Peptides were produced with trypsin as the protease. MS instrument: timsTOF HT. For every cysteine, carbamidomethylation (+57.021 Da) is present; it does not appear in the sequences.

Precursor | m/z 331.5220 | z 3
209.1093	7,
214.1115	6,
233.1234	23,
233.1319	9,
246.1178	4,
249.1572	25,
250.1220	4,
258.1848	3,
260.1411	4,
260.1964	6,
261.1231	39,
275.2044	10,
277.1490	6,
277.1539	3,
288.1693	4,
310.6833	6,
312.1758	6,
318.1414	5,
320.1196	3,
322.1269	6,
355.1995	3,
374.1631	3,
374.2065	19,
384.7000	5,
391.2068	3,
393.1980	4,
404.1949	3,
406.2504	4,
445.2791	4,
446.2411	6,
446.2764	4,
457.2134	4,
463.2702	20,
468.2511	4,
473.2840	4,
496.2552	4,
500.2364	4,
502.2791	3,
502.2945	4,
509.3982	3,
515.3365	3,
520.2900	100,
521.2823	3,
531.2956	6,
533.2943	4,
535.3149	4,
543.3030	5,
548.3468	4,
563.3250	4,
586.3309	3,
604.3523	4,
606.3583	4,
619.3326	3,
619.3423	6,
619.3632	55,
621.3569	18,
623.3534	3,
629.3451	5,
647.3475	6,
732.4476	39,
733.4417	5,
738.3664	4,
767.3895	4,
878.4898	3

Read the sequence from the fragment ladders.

Precursor record: m/z 331.5220 | charge 3+ | neutral mass 991.544 Da.

y ladder (C-terminus first), start = water + proton (19.018):
y2 275.2044: +256.1866 = a gap consistent with K + K
y3 406.2504: +131.0460 = M
y4 463.2702: +57.0198 = G
y5 520.2900: +57.0198 = G
y6 619.3632: +99.0732 = V
y7 732.4476: +113.0844 = L/I
Taking the last y ion from MH+ leaves 260.10 = a gap that may be L/I + M(+15.99), or P + Y (this step gives no order)

Reading the b ions from the N-terminus, with a proton (1.007) as the start:
b2 261.1231: +260.1158 = a gap that may be L/I + M(+15.99), or P + Y (this step gives no order)
b3 374.2065: +113.0834 = L/I
b4 473.2840: +99.0775 = V

The steps fix [260.1158]LVGGM[256.1866], where a mass stands for residues that they leave open. Any L could be I.

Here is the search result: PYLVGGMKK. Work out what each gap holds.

PY accounts for the 260.1158 gap (calc. 260.116).
KK accounts for the 256.1866 gap (calc. 256.190).
Its calculated mass is 991.552 Da, and the precursor gives 991.544.

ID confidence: 99%
Explained peaks: 233.1319 -> a2; 258.1848 -> y2-NH3; 260.1411 -> internal MK; 261.1231 -> b2; 275.2044 -> y2; 277.1539 -> internal YL; 374.2065 -> b3; 406.2504 -> y3; 445.2791 -> a4; 446.2411 -> y4-NH3; 463.2702 -> y4; 473.2840 -> b4; 520.2900 -> y5; 619.3632 -> y6; 732.4476 -> y7; 878.4898 -> y8-NH3